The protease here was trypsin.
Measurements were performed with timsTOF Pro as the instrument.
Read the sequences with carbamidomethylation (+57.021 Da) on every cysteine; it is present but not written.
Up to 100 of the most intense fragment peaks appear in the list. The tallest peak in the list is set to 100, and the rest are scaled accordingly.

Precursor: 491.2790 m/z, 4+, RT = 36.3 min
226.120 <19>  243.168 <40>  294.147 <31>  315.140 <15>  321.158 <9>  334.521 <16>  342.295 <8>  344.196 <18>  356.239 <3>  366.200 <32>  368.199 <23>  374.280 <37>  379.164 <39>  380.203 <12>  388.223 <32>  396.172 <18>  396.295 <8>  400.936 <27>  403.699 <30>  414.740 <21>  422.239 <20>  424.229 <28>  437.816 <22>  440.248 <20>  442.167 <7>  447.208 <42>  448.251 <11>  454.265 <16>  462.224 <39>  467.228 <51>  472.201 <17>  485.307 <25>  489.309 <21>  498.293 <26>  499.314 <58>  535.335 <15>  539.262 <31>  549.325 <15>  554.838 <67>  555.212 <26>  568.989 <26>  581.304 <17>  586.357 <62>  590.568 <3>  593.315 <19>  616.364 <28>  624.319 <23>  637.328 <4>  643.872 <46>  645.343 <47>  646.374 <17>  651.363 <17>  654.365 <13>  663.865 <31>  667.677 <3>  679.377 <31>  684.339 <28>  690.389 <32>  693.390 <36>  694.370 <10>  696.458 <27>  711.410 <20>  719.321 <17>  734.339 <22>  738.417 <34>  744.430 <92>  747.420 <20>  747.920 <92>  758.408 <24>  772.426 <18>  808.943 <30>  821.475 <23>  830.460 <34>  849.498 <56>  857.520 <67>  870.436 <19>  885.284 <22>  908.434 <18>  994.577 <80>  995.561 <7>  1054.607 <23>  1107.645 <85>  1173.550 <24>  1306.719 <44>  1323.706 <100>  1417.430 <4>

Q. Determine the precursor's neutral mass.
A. Result 1961.087 Da; calc: (m/z − 1.00728) × 4.

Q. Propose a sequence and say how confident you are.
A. LQNLGITDIHLGTPDKVK - very high

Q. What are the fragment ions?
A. {"1323.706": "y12", "744.430": "y7", "1107.645": "y10", "994.577": "y9", "857.520": "y8", "586.357": "y5", "467.228": "internal-TDIH", "1306.719": "y12-17", "374.280": "y3", "738.417": "y14-18(2+)", "489.309": "y4", "747.420": "y14(2+)"}

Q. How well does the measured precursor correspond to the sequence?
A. Compared with the calculated m/z (491.2809), the error amounts to -3.9 ppm.

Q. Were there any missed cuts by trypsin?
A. 1, C-terminal to K16.

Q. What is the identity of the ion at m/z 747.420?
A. Peak at m/z 747.420, assigned y14(2+): the last 14 residues (GITDIHLGTPDKVK), charge 2+.

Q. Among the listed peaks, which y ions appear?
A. y3, y4, y5, y7, y8, y9, y10, y12 and y14.